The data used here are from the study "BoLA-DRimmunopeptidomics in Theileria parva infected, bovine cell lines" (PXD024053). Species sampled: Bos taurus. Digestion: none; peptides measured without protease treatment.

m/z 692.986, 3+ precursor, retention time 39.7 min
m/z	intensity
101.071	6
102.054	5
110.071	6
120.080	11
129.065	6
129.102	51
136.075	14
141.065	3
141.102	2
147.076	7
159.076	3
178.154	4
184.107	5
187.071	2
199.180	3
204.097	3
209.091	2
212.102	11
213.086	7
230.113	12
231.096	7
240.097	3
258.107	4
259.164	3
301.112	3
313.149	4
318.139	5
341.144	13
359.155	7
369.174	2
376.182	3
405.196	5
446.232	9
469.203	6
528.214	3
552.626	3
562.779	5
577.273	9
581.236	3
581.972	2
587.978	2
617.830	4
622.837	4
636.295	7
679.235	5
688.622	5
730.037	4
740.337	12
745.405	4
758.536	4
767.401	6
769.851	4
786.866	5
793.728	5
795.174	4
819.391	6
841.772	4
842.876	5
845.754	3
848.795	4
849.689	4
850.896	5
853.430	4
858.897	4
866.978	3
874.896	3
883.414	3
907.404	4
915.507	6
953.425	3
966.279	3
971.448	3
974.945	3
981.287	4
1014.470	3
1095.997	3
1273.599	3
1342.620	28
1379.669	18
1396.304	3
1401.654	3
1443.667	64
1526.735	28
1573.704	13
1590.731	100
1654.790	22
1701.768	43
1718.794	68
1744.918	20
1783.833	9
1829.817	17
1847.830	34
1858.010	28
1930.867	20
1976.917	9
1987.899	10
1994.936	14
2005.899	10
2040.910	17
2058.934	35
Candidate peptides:
1) AGTEQFTAM[Oxidation]RDLYMKNGQ	0.99
Molecular formula: C87H137N25O30S2 | Calculated monoisotopic mass: 2075.9405 Da | Cleavages seen: 15 of 17 | Neutral mass: 2075.936 Da | Residues whose order the peaks leave open: R10-L12
Fragment ions: [(101.07, "a2"), (102.05, "imm(E)"), (120.08, "imm(F)"), (129.07, "b2"), (136.08, "imm(Y)"), (141.07, "int GT-18"), (147.08, "y1"), (159.08, "int GT"), (187.07, "y2-17"), (204.10, "y2"), (212.10, "b3-18"), (213.09, "int TE-18"), (230.11, "b3"), (231.10, "int TE"), (240.10, "int EQ-18"), (258.11, "int EQ"), (301.11, "y3-17"), (318.14, "y3"), (341.14, "b4-18"), (359.16, "b4"), (446.23, "y4"), (469.20, "b5-18"), (562.78, "y9(2+)"), (577.27, "y5"), (636.30, "y10(2+)"), (740.34, "y6"), (786.87, "y13-18(2+)"), (850.90, "y14-18(2+)"), (974.95, "y16(2+)"), (1342.62, "y11"), (1379.67, "y12-64"), (1443.67, "y12"), (1526.74, "y13-64"), (1573.70, "y13-17"), (1590.73, "y13"), (1654.79, "y14-64"), (1701.77, "y14-17"), (1718.79, "y14"), (1783.83, "y15-64"), (1829.82, "y15-18"), (1847.83, "y15"), (1930.87, "b17"), (1987.90, "y17-18"), (2005.90, "y17")]